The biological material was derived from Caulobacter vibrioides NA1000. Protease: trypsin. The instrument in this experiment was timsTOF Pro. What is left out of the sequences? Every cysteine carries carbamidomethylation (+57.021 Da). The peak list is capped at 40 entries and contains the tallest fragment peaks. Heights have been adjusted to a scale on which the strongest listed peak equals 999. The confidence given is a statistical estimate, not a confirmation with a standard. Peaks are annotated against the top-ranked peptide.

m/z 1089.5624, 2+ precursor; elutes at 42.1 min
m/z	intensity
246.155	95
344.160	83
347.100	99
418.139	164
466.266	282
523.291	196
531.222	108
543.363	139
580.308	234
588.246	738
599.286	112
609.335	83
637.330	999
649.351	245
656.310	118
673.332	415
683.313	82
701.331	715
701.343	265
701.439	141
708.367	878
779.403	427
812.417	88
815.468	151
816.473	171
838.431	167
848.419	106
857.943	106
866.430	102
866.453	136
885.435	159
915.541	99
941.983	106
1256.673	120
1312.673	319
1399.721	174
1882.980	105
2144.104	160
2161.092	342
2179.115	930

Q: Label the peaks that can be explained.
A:
y2 +AR 246.155
y5 +ALI 543.363
y7 +GT 701.439
y8 +N 815.468
y13 1312.673
y14 +S 1399.721
y20^2+ 885.435
y21 +L 1882.980
y21^2+ 941.983
b5 466.266
b6 +G 523.291
b7 +G 580.308
b8 +G 637.330
b9 +A 708.367
b10 +A 779.403
b11 +S 866.430
b11-H2O 848.419
a8 609.335

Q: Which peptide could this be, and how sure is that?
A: [-17.0265]-QLALGGGGAASGPEDVNGTALIAR
Posterior probability: 99%

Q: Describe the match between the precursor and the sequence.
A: Using the theoretical m/z of 1089.5611, one obtains an error of +1.2 ppm.

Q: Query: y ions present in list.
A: y2, y5, y7, y8, y13, y14, y20 and y21.

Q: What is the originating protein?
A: Alanine--tRNA ligase (alaS, Q9A5C1), residues 759 to 782.